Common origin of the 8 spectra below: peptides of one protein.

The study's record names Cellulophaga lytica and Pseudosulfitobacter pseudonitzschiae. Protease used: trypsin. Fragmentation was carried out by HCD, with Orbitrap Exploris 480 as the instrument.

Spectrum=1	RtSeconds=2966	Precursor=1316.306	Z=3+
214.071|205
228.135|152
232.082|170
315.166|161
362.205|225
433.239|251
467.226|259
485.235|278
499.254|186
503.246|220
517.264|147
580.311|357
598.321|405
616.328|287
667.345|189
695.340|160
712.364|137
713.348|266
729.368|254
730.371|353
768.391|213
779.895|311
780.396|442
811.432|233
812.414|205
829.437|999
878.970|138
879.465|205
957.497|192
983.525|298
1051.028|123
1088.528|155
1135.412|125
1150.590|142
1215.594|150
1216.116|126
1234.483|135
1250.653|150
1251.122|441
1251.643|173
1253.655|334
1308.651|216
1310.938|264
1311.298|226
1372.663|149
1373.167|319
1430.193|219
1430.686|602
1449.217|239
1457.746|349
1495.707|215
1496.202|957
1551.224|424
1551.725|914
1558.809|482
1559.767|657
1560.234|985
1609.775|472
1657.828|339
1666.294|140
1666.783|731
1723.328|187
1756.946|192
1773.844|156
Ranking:
1. VGASSTINVQMDEDAESLDEVVVTGFGNVSKTSFAGSAK [secure, 99%]
Fragment matches:
- 228.14: b3
- 315.17: b4
- 362.21: y4
- 433.24: y5
- 485.24: b6-18
- 503.25: b6
- 580.31: y6
- 598.32: b7-18
- 616.33: b7
- 667.35: y7
- 712.36: b8-18
- 713.35: b8-17
- 729.37: y15^2+
- 730.37: b8
- 768.39: y8
- 779.90: y16^2+
- 780.40: y16^2+ isotope
- 811.43: b9-18
- 812.41: b9-17
- 829.44: b9
- 878.97: y18^2+
- 879.47: y9-17
- 957.50: b10
- 983.53: y10
- 1088.53: b11
- 1150.59: y23^2+
- 1250.65: y25^2+
- 1253.66: y13
- 1372.66: y27^2+
- 1373.17: y27^2+ isotope
- 1430.19: y28^2+
- 1430.69: y28^2+ isotope
- 1457.75: y15
- 1495.71: y29^2+
- 1551.22: y30-17^2+
- 1551.73: y30-17^2+ isotope
- 1558.81: y16
- 1657.83: y17
- 1666.29: y32^2+
- 1756.95: y18

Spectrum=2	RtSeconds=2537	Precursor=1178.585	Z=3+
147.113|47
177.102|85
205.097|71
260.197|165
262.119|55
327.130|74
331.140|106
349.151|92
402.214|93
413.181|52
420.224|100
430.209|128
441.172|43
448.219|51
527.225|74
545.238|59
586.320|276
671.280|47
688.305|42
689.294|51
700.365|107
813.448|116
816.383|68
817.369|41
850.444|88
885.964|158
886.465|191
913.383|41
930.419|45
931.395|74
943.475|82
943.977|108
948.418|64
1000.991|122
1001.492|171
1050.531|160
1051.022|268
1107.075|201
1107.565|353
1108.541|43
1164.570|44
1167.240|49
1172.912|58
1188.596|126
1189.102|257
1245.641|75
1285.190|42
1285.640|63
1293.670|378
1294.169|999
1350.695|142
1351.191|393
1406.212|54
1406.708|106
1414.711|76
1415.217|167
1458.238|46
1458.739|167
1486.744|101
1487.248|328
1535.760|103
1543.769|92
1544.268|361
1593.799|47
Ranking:
1. GFGSVNGSQNPLYIVDDAPFRGSLNDINPNDIK [secure, 99%]
Fragment matches:
- 147.11: y1
- 177.10: a2
- 205.10: b2
- 260.20: y2
- 262.12: b3
- 327.13: internal PND
- 331.14: b4-18
- 349.15: b4
- 420.22: a5
- 430.21: b5-18
- 441.17: internal NPND
- 448.22: b5
- 545.24: b6-17
- 586.32: y5
- 688.31: b8-18
- 689.29: b8-17
- 700.37: y6
- 813.45: y7
- 850.44: y15^2+
- 885.96: y16^2+
- 886.47: y16^2+ isotope
- 930.42: b10-18
- 931.40: b10-17
- 943.48: y17^2+
- 943.98: y17^2+ isotope
- 948.42: b10
- 1000.99: y18^2+
- 1001.49: y18^2+ isotope
- 1050.53: y19^2+
- 1107.08: y20^2+
- 1172.91: p-17^3+
- 1188.60: y21^2+
- 1189.10: y21^2+ isotope
- 1293.67: y23^2+
- 1294.17: y23^2+ isotope
- 1350.70: y24^2+
- 1351.19: y24^2+ isotope
- 1406.21: y25-17^2+
- 1406.71: y25-17^2+ isotope
- 1414.71: y25^2+
- 1415.22: y25^2+ isotope
- 1458.24: y26^2+
- 1486.74: y27^2+
- 1487.25: y27^2+ isotope
- 1543.77: y28^2+

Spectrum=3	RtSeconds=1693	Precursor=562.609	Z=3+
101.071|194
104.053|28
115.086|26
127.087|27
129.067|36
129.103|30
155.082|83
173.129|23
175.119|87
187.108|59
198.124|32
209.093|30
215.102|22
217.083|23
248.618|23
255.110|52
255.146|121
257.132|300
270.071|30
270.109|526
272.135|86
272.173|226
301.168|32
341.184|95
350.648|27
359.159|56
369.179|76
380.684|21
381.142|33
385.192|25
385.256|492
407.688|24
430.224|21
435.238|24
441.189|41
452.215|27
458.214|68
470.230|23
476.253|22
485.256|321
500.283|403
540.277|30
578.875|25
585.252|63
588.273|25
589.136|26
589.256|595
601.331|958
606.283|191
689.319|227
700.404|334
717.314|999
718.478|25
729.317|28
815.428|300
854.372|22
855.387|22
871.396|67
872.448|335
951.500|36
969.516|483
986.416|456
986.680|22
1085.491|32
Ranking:
1. DRWMQPGDVTDIPR [secure, 99%]
Fragment matches:
- 101.07: immonium Q
- 104.05: immonium M
- 127.09: internal PG-28
- 155.08: internal PG
- 175.12: y1
- 187.11: internal DV-28
- 215.10: internal DV
- 217.08: internal TD
- 255.11: b2-17
- 255.15: y2-17
- 270.11: internal PGD
- 272.14: b2
- 272.17: y2
- 301.17: y5^2+
- 350.65: b5-17^2+
- 359.16: b5^2+
- 369.18: internal PGDV
- 385.26: y3
- 407.69: b6^2+
- 430.22: a3
- 441.19: b3-17
- 458.21: b3
- 476.25: y9-18^2+
- 485.26: y9^2+
- 500.28: y4
- 540.28: y10-18^2+
- 585.25: b10-17^2+
- 589.26: b4
- 601.33: y5
- 689.32: a5
- 700.40: y6
- 717.31: b5
- 815.43: y7
- 871.40: b7
- 872.45: y8
- 951.50: y9-18
- 986.42: b8
- 1085.49: b9

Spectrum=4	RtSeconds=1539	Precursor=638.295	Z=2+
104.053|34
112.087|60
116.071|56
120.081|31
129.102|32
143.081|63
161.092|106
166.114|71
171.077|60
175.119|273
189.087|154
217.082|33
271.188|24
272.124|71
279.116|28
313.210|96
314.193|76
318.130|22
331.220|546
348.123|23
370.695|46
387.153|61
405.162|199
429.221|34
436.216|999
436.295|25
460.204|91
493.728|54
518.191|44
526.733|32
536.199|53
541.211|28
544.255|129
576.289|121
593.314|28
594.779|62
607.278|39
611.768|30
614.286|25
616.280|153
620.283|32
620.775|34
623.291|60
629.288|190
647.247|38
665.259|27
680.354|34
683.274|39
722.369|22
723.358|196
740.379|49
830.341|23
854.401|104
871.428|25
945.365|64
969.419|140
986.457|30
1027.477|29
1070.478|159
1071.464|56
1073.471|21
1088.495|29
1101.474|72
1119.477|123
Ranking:
1. STTDMFFDRR [secure, 99%]
Fragment matches:
- 104.05: immonium M
- 112.09: immonium R-17
- 120.08: immonium F
- 161.09: a2
- 171.08: b2-18
- 175.12: y1
- 189.09: b2
- 217.08: internal TD
- 272.12: b3-18
- 279.12: internal MF
- 313.21: y2-18
- 314.19: y2-17
- 318.13: internal TTD
- 331.22: y2
- 348.12: internal TDM
- 370.70: y5^2+
- 387.15: b4-18
- 405.16: b4
- 429.22: y3-17
- 436.22: y6^2+
- 493.73: y7^2+
- 518.19: b5-18
- 536.20: b5
- 541.21: internal DMFF
- 544.26: y8^2+
- 576.29: y4-17
- 593.31: y4
- 594.78: y9^2+
- 629.29: p-18^2+
- 665.26: b6-18
- 683.27: b6
- 722.37: y5-18
- 723.36: y5-17
- 740.38: y5
- 830.34: b7
- 854.40: y6-17
- 871.43: y6
- 945.37: b8
- 969.42: y7-17
- 986.46: y7
- 1070.48: y8-17
- 1073.47: a9
- 1101.47: b9

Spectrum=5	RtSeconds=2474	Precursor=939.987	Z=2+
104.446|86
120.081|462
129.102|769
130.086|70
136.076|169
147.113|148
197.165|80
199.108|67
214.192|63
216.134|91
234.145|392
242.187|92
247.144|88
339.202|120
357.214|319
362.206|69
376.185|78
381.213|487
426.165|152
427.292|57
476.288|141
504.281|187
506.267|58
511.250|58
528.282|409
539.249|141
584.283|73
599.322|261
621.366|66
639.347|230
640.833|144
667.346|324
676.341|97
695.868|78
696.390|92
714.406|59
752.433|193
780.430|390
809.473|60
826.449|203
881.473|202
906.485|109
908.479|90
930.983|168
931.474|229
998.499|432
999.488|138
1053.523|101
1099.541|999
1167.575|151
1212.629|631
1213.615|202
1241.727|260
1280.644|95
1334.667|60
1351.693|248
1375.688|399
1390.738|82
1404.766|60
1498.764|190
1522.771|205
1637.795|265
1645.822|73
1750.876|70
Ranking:
1. KLDFYITGDNLAFFSK [secure, 99%]
Fragment matches:
- 120.08: immonium F
- 129.10: y1-18
- 130.09: y1-17
- 136.08: immonium Y
- 147.11: y1
- 214.19: a2
- 216.13: y2-18
- 234.15: y2
- 242.19: b2
- 339.20: b3-18
- 357.21: b3
- 376.19: internal LDF
- 381.21: y3
- 426.17: internal DFY
- 476.29: a4
- 504.28: b4
- 511.25: y4-17
- 528.28: y4
- 539.25: internal LDFY
- 584.28: b10^2+
- 599.32: y5
- 639.35: a5
- 640.83: b11^2+
- 667.35: b5
- 676.34: b12^2+
- 752.43: a6
- 780.43: b6
- 826.45: y7
- 881.47: b7
- 930.98: p-18^2+
- 931.47: p-17^2+
- 998.50: y9
- 1053.52: b9
- 1099.54: y10
- 1167.58: b10
- 1212.63: y11
- 1280.64: b11
- 1334.67: b12-17
- 1351.69: b12
- 1375.69: y12
- 1498.76: b13
- 1522.77: y13
- 1637.80: y14
- 1645.82: b14
- 1750.88: y15

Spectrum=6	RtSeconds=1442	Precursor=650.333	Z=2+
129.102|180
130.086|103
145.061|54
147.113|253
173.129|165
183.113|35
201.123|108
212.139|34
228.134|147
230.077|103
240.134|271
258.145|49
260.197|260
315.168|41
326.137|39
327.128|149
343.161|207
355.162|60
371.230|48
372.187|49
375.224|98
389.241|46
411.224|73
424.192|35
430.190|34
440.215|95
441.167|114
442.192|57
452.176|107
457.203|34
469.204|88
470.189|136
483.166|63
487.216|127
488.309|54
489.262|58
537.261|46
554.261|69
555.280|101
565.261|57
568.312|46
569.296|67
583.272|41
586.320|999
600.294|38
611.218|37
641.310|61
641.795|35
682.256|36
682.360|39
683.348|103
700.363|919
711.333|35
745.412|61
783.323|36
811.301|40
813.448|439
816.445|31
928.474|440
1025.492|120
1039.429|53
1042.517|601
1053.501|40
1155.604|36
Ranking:
1. GSLNDINPNDIK [secure, 99%]
Fragment matches:
- 129.10: y1-18
- 130.09: y1-17
- 145.06: b2
- 147.11: y1
- 173.13: internal SL-28
- 183.11: internal SL-18
- 201.12: internal SL
- 228.13: internal LN
- 230.08: internal ND
- 240.13: b3-18
- 258.15: b3
- 260.20: y2
- 315.17: internal SLN
- 327.13: internal PND
- 343.16: internal LND
- 355.16: b4-17
- 372.19: b4
- 375.22: y3
- 430.19: internal SLND
- 440.22: internal DINP
- 457.20: internal NDIN
- 469.20: b5-18
- 470.19: b5-17
- 487.22: b5
- 489.26: y4
- 568.31: y5-18
- 569.30: y5-17
- 583.27: b6-17
- 586.32: y5
- 600.29: b6
- 700.36: y6
- 813.45: y7
- 928.47: y8
- 1025.49: y9-17
- 1042.52: y9
- 1155.60: y10

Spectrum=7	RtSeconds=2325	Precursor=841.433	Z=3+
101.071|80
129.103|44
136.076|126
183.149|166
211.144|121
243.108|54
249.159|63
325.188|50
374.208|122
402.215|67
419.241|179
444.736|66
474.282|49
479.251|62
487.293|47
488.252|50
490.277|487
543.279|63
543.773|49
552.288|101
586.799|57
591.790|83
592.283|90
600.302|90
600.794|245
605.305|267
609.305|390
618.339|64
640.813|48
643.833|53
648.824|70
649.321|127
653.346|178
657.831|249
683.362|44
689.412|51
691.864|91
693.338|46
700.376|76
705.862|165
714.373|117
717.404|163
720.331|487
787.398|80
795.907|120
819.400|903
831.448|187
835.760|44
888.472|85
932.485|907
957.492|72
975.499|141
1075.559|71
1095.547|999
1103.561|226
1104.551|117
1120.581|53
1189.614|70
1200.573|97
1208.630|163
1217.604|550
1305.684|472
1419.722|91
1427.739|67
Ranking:
1. IRGFGSVNGSQNPLYIVDDAPFR [secure, 99%]
Fragment matches:
- 101.07: immonium Q
- 136.08: immonium Y
- 183.15: internal PL-28
- 211.14: internal PL
- 243.11: internal QN
- 325.19: internal NPL
- 374.21: internal PLY
- 402.22: y3-17
- 419.24: y3
- 444.74: b9^2+
- 474.28: b4
- 479.25: b10-18^2+
- 487.29: internal PLYI
- 488.25: b10^2+
- 490.28: y4
- 543.28: b11-18^2+
- 543.77: b11-17^2+
- 552.29: b11^2+
- 600.30: b12-18^2+
- 600.79: b12-17^2+
- 605.31: y5
- 609.31: b12^2+
- 618.34: b6
- 648.82: b13-18^2+
- 649.32: b13-17^2+
- 653.35: y11^2+
- 657.83: b13^2+
- 689.41: a7
- 700.38: b7-17
- 705.86: b14-17^2+
- 714.37: b14^2+
- 717.40: b7
- 720.33: y6
- 787.40: b15-17^2+
- 795.91: b15^2+
- 819.40: y7
- 831.45: b8
- 835.76: p-17^3+
- 888.47: b9
- 932.49: y8
- 957.49: b10-18
- 975.50: b10
- 1075.56: a11
- 1095.55: y9
- 1103.56: b11
- 1189.61: a12
- 1200.57: b12-17
- 1208.63: y10
- 1217.60: b12
- 1305.68: y11
- 1419.72: y12
- 1427.74: b14

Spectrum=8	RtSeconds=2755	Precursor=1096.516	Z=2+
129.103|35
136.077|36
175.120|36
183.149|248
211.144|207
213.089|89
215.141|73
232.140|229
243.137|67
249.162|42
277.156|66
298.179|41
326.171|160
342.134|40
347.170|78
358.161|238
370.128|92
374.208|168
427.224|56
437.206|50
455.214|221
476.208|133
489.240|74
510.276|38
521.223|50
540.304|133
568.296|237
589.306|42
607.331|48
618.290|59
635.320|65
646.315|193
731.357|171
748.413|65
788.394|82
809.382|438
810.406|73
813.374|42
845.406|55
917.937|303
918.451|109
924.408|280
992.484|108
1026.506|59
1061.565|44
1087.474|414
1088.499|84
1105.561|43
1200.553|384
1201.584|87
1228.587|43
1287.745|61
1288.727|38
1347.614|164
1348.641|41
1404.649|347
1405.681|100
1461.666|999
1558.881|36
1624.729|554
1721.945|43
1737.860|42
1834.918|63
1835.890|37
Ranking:
1. IEDPIYGGFLYDYGLEDGR [secure, 99%]
Fragment matches:
- 136.08: immonium Y
- 175.12: y1
- 183.15: internal PI-28
- 211.14: internal PI
- 213.09: internal DP
- 215.14: a2
- 232.14: y2
- 243.14: b2
- 249.16: internal IY-28
- 277.16: internal IY
- 326.17: internal DPI
- 347.17: y3
- 358.16: b3
- 374.21: internal PIY
- 437.21: b4-18
- 455.21: b4
- 476.21: y4
- 540.30: a5
- 568.30: b5
- 635.32: internal PIYGGF
- 646.32: y6
- 731.36: b6
- 788.39: b7
- 809.38: y7
- 845.41: b8
- 917.94: y16^2+
- 924.41: y8
- 992.48: b9
- 1087.47: y9
- 1105.56: b10
- 1200.55: y10
- 1347.61: y11
- 1404.65: y12
- 1461.67: y13
- 1624.73: y14

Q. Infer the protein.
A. TonB-dependent receptor plug (Celly_0667, F0RBA0, Cellulophaga lytica).

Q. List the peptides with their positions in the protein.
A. VGASSTINVQMDEDAESLDEVVVTGFGNVSKTSFAGSAK (85-123), IRGFGSVNGSQNPLYIVDDAPFR (166-188), GFGSVNGSQNPLYIVDDAPFRGSLNDINPNDIK (168-200), GSLNDINPNDIK (189-200), IEDPIYGGFLYDYGLEDGR (454-472), STTDMFFDRR (760-769), DRWMQPGDVTDIPR (980-993), KLDFYITGDNLAFFSK (1039-1054).

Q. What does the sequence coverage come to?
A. The peptides include 133 of the 1087 residues of the protein (12%).